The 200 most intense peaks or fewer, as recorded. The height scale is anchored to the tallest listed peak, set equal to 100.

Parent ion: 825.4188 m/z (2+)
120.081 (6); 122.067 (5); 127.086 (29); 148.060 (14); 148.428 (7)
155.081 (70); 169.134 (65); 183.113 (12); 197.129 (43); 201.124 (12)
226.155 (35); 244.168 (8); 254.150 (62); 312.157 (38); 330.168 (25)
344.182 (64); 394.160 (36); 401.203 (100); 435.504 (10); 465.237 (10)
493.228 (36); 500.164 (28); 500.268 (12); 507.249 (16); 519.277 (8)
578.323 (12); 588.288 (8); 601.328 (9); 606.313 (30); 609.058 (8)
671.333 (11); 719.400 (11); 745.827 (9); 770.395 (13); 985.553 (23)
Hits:
1. VTEYILENSTVGPVE [almost certain, 99%]
Molecular formula: C73H116N16O27
Theoretical neutral mass: 1648.8196 Da
Error: +2.1 ppm
Bond coverage: 9 of 14
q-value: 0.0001
Neutral mass: 1648.823 Da
Order not shown by the fragments: V1-T2, E7-T10, P13-V14
Interpreted peaks:
y1: 148.060
y3: 344.182
y4: 401.203
y5: 500.268
b2: 201.124
b3: 330.168
b4: 493.228
b5: 606.313
b6: 719.400
b2-H2O: 183.113
b3-H2O: 312.157
a4: 465.237
int(GP-CO): 127.086
int(GP): 155.081
int(PV-CO): 169.134
int(PV): 197.129
int(VGP): 254.150
int(TEY): 394.160
int(TEYI): 507.249

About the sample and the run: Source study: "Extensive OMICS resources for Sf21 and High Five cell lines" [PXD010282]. Species in the dataset: Spodoptera frugiperda and Trichoplusia ni. Recorded for this sample: strain: High Five; material: cells; extract: tryptic peptides, high pH reversed-phase prefractionated; method: MaxQuant Andromeda peak list, HCD FTMS. Proteins were subjected to digestion with trypsin. Multiply charged fragments may be listed at their singly charged m/z, since the data were charge-deconvoluted.